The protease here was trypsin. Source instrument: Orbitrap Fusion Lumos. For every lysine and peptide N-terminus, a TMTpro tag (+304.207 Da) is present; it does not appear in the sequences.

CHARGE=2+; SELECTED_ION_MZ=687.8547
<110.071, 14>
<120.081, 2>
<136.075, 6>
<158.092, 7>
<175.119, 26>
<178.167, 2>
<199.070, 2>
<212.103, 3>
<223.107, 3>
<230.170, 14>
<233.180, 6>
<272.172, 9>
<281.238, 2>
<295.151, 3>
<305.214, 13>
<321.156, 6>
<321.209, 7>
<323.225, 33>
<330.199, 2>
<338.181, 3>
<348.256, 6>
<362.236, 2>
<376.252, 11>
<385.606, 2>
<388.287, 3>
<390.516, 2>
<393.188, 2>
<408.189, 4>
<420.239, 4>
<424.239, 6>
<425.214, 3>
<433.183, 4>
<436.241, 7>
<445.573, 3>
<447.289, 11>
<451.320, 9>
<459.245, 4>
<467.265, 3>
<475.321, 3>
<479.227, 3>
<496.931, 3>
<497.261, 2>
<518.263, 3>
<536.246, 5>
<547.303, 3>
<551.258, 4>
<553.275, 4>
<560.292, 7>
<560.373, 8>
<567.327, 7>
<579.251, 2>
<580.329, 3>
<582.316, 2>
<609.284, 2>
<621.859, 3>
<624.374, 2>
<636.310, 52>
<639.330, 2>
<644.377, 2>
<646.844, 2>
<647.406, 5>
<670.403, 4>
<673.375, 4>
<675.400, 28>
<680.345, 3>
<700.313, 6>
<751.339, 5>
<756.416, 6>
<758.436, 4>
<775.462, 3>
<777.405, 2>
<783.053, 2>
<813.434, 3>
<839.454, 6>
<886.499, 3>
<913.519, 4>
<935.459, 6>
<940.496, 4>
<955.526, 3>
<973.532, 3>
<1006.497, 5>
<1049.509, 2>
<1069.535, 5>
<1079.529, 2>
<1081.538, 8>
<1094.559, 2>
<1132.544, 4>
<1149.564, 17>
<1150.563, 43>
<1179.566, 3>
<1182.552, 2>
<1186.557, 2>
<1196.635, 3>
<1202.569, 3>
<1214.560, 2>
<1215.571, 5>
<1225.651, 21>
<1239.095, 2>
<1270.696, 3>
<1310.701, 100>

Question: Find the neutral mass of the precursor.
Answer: 1373.695 Da, where the mass equals 2 times (m/z − 1.00728).

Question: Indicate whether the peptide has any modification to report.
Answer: Yes, it bears oxidation on M5.

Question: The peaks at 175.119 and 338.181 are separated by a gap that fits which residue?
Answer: The distance between the peaks is 163.062, which fits the residue mass of tyrosine (Y), 163.063.

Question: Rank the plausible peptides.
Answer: AALDM(ox)QSYR (99%)

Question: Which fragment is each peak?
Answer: 136.075 -> imm(Y) | 158.092 -> y1-NH3 | 175.119 -> y1 | 305.214 -> cleaved tag | 321.156 -> y2-NH3 | 338.181 -> y2 | 348.256 -> a1 | 376.252 -> b1 | 408.189 -> y3-NH3 | 425.214 -> y3 | 447.289 -> b2 | 536.246 -> y4-NH3 | 553.275 -> y4 | 560.373 -> b3 | 636.310 -> y5-CH4SO | 647.406 -> a4 | 675.400 -> b4 | 700.313 -> y5 | 751.339 -> y6-CH4SO | 758.436 -> b5-CH4SO | 886.499 -> b6-CH4SO | 935.459 -> y8-CH4SO | 973.532 -> b7-CH4SO

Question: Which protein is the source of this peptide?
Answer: Protein Smaug homolog 2 (Samd4b, Q80XS6), residues 531 to 539.

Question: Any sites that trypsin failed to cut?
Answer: None were missed.

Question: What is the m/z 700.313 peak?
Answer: m/z 700.313 represents y5, namely the last 5 residues (MQSYR), charge 1+.